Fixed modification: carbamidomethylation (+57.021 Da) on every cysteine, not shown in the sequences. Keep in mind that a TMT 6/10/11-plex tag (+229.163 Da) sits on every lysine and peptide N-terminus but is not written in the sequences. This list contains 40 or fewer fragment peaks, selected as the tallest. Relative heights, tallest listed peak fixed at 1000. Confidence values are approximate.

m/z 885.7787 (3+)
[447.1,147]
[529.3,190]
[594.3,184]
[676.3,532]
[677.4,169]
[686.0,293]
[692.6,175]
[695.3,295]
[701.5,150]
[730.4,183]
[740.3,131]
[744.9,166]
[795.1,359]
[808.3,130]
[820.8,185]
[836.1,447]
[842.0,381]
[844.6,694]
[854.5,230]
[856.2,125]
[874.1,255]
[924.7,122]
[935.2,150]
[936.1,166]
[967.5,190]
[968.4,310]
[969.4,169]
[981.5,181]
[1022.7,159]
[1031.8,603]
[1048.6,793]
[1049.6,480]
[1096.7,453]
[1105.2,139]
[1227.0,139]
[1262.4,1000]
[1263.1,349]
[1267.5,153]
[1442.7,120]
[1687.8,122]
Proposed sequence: EAVFPFQPGSVAEVCITFDQAN (prob. 0.90)
Chemical formula: C117[13C]4H180N27[15N]O37S; Precursor mass error: +9.5 ppm; Backbone bonds with an ion: 13 of 21; From protein: Galectin-1 (LGALS1, P09382); Measured neutral mass: 2654.314 Da
What each peak is:
mz,ion
447.1,y(4)
594.3,y(5)
695.3,y(6)
808.3,y(7)
968.4,y(8)
1267.5,y(11)
529.3,b(3)
676.3,b(4)
1048.6,b(7)
730.4,b(12)(2+)
795.1,b(13)(2+)
1687.8,b(14)
844.6,b(14)(2+)
924.7,b(15)(2+)
1031.8,b(17)(2+)
1105.2,b(18)(2+)
1227.0,b(20)(2+)
1262.4,b(21)(2+)
686.0,b(11)-18(2+)
1022.7,b(17)-18(2+)
677.4,b(4) isotope
969.4,y(8) isotope
1049.6,b(7) isotope

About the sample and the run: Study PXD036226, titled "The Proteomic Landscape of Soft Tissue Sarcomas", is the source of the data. The sample material stems from Homo sapiens. Sample conditions: material: formalin-fixed paraffin-embedded tumour tissue; clinical group: soft tissue sarcoma; mixed: 10 sarcoma patient samples plus pooled reference; fraction: high-pH fraction 05. For digestion, trypsin was used. The instrument in this experiment was Orbitrap Fusion Lumos; ions were fragmented by CID. Low-resolution MS/MS; allow 0.5 m/z on fragment masses.